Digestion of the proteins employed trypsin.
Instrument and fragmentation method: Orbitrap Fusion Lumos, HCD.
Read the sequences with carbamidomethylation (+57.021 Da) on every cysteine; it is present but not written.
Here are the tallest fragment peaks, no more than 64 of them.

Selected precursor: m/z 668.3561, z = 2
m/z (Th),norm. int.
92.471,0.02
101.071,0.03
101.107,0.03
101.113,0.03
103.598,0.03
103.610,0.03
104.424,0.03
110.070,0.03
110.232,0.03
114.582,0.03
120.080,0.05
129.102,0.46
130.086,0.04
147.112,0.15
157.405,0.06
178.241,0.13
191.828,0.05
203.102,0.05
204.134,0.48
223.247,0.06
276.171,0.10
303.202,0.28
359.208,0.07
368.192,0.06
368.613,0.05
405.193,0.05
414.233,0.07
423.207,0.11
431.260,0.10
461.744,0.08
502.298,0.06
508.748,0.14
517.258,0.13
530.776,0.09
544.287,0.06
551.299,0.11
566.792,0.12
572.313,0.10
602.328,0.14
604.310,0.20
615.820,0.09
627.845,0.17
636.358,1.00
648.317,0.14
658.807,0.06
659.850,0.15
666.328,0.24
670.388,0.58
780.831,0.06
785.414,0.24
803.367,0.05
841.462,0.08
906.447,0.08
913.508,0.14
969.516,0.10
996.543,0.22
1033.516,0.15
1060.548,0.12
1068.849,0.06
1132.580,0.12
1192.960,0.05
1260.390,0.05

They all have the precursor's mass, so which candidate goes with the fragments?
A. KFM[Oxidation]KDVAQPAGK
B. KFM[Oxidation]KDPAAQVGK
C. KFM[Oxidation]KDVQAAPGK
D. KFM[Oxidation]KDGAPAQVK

B.

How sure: 99%
Peak labels:
y1 147.112
y2 204.134
y3 303.202
y4 431.260
y5 502.298
y7 670.388
y8 785.414
y9 913.508
y10 1060.548
y10²⁺ 530.776
y11²⁺ 604.310
b2 276.171
b3 423.207
b4 551.299
b5 666.328
b9 1033.516
b9²⁺ 517.258
b10 1132.580
b10²⁺ 566.792
y1-H2O 129.102
y1-NH3 130.086
y4-NH3 414.233
y10-CH4SO 996.543
y11-CH4SO²⁺ 572.313
b3-CH4SO 359.208
b3-H2O 405.193
b5-CH4SO 602.328
b5-H2O 648.317
b9-CH4SO 969.516
b9-NH3²⁺ 508.748
a1 101.107
precursor-CH4SO²⁺ 636.358
precursor-NH3²⁺ 659.850
internal-PAAQ 368.192
immonium Q 101.071
immonium F 120.080